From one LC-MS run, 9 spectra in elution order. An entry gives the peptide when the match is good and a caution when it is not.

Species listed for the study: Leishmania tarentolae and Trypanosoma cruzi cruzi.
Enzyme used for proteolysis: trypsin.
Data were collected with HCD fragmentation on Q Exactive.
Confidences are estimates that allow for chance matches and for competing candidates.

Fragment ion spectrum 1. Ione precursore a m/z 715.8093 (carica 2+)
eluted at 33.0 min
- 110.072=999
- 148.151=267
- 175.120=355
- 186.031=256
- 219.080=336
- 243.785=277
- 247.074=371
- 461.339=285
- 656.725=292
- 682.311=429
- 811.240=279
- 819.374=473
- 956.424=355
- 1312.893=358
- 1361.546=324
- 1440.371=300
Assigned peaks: y1 +R = 175.120, y6 = 682.311, y7 +H = 819.374, y8 +H = 956.424, b2 +DM = 247.074, a2 = 219.080, imm(H) = 110.072
Peptide matches: {"DMVEHHSGYAER": "90%"}
Modifications: none; Precursor error: -0.3 ppm; Backbone bonds with an ion: 5 of 11; Source protein: Uncharacterized protein (LtaPh_2205300, A0A640KGD8); Position in protein: 85-96

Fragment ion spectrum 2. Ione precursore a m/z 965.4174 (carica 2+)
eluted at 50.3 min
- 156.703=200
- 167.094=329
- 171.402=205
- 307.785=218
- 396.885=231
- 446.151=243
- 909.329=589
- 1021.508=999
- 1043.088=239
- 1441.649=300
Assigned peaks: y8 = 1021.508, y12 = 1441.649, b8 = 909.329
Peptide matches: {"YMGHSMSDPDNQYRTK": "60%", "another sequence or form": "40%"}

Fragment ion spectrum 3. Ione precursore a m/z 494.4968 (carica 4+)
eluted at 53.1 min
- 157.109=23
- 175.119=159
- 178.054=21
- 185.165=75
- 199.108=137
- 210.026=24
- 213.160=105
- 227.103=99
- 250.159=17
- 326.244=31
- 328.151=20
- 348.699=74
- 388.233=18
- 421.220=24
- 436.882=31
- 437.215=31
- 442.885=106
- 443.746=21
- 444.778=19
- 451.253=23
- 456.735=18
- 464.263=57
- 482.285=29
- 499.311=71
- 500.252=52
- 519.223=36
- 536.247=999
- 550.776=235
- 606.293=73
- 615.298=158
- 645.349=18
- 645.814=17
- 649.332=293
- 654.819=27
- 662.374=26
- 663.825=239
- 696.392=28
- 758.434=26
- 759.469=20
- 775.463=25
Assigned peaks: y1 +R = 175.119, y5 = 696.392, y5^2 = 348.699, y7^2 +TD = 456.735, y8^2 +S = 500.252, y9^2 +T = 550.776, y10^2 +E = 615.298, y11^2 +P = 663.825, y11^3 = 442.885, b3 +RYT = 421.220, b4 +D = 536.247, b5 +I = 649.332, y1-H2O = 157.109, y3-NH3 = 451.253, y10-H2O^2 = 606.293, y11-H2O^2 = 654.819, b4-NH3 = 519.223, internal PE-CO = 199.108, internal PE = 227.103, internal PET = 328.151
Peptide matches: {"RYTDIPETSTDEVHRR": "99%"}
Modifications: none; Precursor error: +1.3 ppm; Backbone bonds with an ion: 9 of 15; Source protein: Large ribosomal subunit protein mL43 (LtaPh_3120200, A0A640KQ43); Position in protein: 166-181

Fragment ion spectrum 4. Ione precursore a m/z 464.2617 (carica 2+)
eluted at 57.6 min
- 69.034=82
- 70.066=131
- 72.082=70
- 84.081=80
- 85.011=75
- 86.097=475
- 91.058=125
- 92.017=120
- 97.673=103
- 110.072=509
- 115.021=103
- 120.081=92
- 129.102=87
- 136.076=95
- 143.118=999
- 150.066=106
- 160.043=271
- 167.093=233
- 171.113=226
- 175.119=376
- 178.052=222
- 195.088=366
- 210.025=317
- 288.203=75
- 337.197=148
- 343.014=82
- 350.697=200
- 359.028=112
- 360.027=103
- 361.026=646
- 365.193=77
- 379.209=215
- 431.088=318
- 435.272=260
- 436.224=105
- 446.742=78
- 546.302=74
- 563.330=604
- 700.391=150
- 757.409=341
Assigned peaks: y1 +R = 175.119, y2 +L = 288.203, y3 +F = 435.272, y4 +Q = 563.330, y5 +H = 700.391, y5^2 = 350.697, y6 +G = 757.409, y6^2 = 379.209, b2 +GL = 171.113, b4 +GH = 365.193, y4-NH3 = 546.302, a2 = 143.118, a4 = 337.197, internal GH-CO = 167.093, internal GH = 195.088, imm(L/I) = 86.097, imm(H) = 110.072, imm(F) = 120.081
Peptide matches: {"GLGHQFLR": "99%"}
Modifications: none; Precursor error: +0.2 ppm; Backbone bonds with an ion: 6 of 7

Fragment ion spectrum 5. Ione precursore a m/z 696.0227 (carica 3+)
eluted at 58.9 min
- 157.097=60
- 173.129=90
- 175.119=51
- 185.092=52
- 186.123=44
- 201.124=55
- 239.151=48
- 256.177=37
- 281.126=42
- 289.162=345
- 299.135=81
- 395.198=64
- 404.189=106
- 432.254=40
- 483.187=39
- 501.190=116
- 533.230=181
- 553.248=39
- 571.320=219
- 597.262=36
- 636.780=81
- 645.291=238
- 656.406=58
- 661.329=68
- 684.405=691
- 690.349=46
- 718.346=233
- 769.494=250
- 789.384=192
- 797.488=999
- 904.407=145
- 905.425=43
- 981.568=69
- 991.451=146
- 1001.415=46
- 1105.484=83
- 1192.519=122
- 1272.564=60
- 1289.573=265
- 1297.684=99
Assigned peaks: y1 +R = 175.119, y3 +GG = 289.162, y4 +D = 404.189, y5 +E = 533.230, y6 +K = 661.329, y7 +G = 718.346, y8 +A = 789.384, y8^2 = 395.198, y9 +D = 904.407, y10 +S = 991.451, y11 +N = 1105.484, y11^2 = 553.248, y12 +S = 1192.519, y13 +P = 1289.573, y13^2 = 645.291, b2 +VR = 256.177, b5 +DTV = 571.320, b6 +L = 684.405, b7 +L = 797.488, b9 +PS = 981.568, b12 +NSD = 1297.684, y13-NH3^2 = 636.780, b2-NH3 = 239.151, a6 = 656.406, a7 = 769.494, prec-NH3^3 = 690.349, internal PS-CO = 157.097, internal TV-CO = 173.129, internal PS = 185.092, internal GK = 186.123, internal TV = 201.124, internal PSN-H2O = 281.126, internal PSN = 299.135
Peptide matches: {"VRDTVLLPSNSDAGKEDGGR": "99%"}
Modifications: none; Precursor error: +0.6 ppm; Backbone bonds with an ion: 15 of 19; Source protein: Uncharacterized protein (LtaPh_2716000, A0A640KLB1); Position in protein: 304-323

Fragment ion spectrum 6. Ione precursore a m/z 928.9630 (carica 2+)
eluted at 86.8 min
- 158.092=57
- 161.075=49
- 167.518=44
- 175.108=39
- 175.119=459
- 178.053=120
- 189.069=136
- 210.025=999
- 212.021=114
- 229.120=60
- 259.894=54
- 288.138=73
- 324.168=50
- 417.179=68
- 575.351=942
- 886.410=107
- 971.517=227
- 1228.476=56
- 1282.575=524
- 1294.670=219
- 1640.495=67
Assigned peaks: y1 +R = 175.119, y5 = 575.351, y9 = 971.517, b2 +GM = 189.069, b3 +V = 288.138, b4 +E = 417.179, b8 = 886.410, b12 = 1282.575, y1-NH3 = 158.092, y12-NH3 = 1294.670, a2 = 161.075, internal VE = 229.120
Peptide matches: {"GMVEEPSRPSPDLSSLR": "90%"}
Modifications: none; Precursor error: +0.9 ppm; Backbone bonds with an ion: 6 of 16; Source protein: Uncharacterized protein (LtaPh_3510000, A0A640KYG1); Position in protein: 48-64

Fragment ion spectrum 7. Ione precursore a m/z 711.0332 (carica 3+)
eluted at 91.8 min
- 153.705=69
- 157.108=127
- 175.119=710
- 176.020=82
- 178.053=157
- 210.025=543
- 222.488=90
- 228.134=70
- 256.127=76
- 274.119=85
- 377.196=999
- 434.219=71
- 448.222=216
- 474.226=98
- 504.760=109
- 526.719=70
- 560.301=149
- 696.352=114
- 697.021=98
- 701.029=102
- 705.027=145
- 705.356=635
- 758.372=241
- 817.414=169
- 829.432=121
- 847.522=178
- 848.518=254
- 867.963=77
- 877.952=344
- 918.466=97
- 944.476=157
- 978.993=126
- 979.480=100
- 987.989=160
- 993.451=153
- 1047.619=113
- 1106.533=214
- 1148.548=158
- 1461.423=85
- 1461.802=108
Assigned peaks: y1 +R = 175.119, y3 +MA = 377.196, y15^2 = 829.432, y17^2 +TE = 944.476, y18^2 +S = 987.989, b4 = 474.226, b8 = 758.372, b9^2 +H = 448.222, b10^2 +L = 504.760, b16^2 = 877.952, b18^2 +MA = 978.993, y1-H2O = 157.108, y8-NH3 = 993.451, y9-NH3 = 1106.533, y18-NH3^2 = 979.480, prec-H2O^3 = 705.027, prec-NH3^3 = 705.356, internal AGV = 228.134
Peptide matches: {"RSTEAGVGHLLTNRFDMAR": "90%"}
Modifications: none; Precursor error: +1.2 ppm; Backbone bonds with an ion: 8 of 18; Source protein: Uncharacterized protein (LtaPh_2719700, A0A640KKQ5); Position in protein: 479-497

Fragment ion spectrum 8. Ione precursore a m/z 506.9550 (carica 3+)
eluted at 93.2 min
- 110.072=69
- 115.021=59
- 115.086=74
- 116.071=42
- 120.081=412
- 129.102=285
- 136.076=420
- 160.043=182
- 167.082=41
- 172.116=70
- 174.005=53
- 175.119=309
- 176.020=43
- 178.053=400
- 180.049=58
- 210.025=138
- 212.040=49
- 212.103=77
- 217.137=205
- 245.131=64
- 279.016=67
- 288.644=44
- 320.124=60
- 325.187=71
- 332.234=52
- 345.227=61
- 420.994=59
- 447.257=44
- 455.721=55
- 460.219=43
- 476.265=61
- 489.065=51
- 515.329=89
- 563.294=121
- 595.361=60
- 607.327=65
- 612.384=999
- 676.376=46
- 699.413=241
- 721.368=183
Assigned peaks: y1 +R = 175.119, y4 +NLL = 515.329, y5 +P = 612.384, y6 +S = 699.413, b2 +ML = 245.131, b5 +KAY = 607.327, b6 +N = 721.368, y5-NH3 = 595.361, a2 = 217.137, a3 = 345.227, internal PN = 212.103, internal PNL = 325.187, imm(Y) = 136.076
Peptide matches: {"MLKAYNVSPNLLR": "99%"}
Modifications: none; Precursor error: +2.9 ppm; Backbone bonds with an ion: 7 of 12; Source protein: KOW domain-containing protein (LtaPh_2517100, A0A640KIY1); Position in protein: 18-30

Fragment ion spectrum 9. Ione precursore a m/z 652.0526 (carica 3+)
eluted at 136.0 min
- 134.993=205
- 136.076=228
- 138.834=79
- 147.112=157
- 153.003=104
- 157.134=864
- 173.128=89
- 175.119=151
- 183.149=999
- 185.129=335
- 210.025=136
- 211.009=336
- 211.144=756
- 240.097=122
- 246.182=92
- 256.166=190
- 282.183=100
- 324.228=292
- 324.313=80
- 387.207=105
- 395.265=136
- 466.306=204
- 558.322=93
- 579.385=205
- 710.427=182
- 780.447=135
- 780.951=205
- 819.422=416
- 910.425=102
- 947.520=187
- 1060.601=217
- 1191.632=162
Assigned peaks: y1 +K = 147.112, y2 +V = 246.182, y7 = 819.422, y8 +K = 947.520, y9 +L = 1060.601, y10 +M = 1191.632, y14^2 = 780.447, b2 +AL = 185.129, b3 +P = 282.183, b4 +L = 395.265, b6 +LA = 579.385, a2 = 157.134, internal LAA = 256.166, internal LPL = 324.228, internal AALM = 387.207, internal PLLAA = 466.306, y14^2 M+1 = 780.951
Peptide matches: {"ALPLLAALMLKTSEQQVK": "99%"}
Modifications: none; Precursor error: +1.4 ppm; Backbone bonds with an ion: 10 of 17; Source protein: Uncharacterized protein (LtaPh_3549900, A0A640KU21); Position in protein: 615-632